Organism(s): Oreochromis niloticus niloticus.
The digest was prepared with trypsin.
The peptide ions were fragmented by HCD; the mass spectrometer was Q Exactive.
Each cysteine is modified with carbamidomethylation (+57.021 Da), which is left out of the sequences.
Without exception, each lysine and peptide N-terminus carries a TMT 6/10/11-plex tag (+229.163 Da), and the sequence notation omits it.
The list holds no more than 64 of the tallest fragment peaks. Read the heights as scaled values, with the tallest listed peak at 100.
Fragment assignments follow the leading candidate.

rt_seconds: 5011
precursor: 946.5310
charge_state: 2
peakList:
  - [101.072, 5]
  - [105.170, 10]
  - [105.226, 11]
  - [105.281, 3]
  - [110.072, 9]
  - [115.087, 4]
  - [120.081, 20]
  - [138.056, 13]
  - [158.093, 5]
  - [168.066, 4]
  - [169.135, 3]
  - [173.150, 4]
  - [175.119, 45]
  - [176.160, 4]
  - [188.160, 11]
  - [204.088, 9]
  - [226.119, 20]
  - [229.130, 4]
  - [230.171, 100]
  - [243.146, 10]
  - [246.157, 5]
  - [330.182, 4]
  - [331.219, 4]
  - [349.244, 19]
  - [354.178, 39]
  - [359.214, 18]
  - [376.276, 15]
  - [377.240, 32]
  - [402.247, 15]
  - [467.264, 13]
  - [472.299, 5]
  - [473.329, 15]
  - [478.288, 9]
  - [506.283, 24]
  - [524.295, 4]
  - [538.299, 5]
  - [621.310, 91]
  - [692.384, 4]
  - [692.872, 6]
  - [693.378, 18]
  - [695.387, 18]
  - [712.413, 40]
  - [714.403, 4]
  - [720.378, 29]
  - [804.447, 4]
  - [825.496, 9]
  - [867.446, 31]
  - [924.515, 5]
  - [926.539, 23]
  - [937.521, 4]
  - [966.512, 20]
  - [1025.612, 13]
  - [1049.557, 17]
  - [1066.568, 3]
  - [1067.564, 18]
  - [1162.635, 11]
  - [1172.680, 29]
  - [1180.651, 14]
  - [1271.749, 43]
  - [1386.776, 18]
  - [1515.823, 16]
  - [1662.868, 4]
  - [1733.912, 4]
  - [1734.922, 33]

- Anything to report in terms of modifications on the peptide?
  No, none to report.

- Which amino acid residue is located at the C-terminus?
  Residue: arginine (R).

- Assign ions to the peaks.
  175.119: y1 +R
246.157: y2 +A
712.413: y6
825.496: y7 +I
926.539: y8 +T
1025.612: y9 +V
1172.680: y10 +F
1271.749: y11 +V
1386.776: y12 +D
1515.823: y13 +E
377.240: b1 +F
506.283: b2 +E
621.310: b3 +D
720.378: b4 +V
867.446: b5 +F
966.512: b6 +V
1067.564: b7 +T
1180.651: b8 +I
158.093: y1-NH3
229.130: y2-NH3
695.387: y6-NH3
1049.557: b7-H2O
1162.635: b8-H2O
349.244: a1
478.288: a2
692.384: a4
937.521: precursor-H2O++
226.119: internal-PQ
354.178: internal-PQQ
467.264: internal-IPQQ
538.299: internal-PQQIA
101.072: imm(Q)
120.081: imm(F)
230.171: tag ion

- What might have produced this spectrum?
  FEDVFVTIPQQIAR
Confidence in the match: almost certain, 99%
Not ruled out: -

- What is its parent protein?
  NADH dehydrogenase [ubiquinone] 1 alpha subcomplex subunit 9, mitochondrial (NDUFA9, A0A669DKW5), residues 168 to 181.

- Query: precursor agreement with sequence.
  The mass error is +3.6 ppm, as the calculated m/z is 946.5276.

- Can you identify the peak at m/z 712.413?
  That's y6 at m/z 712.413, in other words the last 6 residues (PQQIAR), charge 1+.

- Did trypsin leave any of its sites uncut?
  None were missed.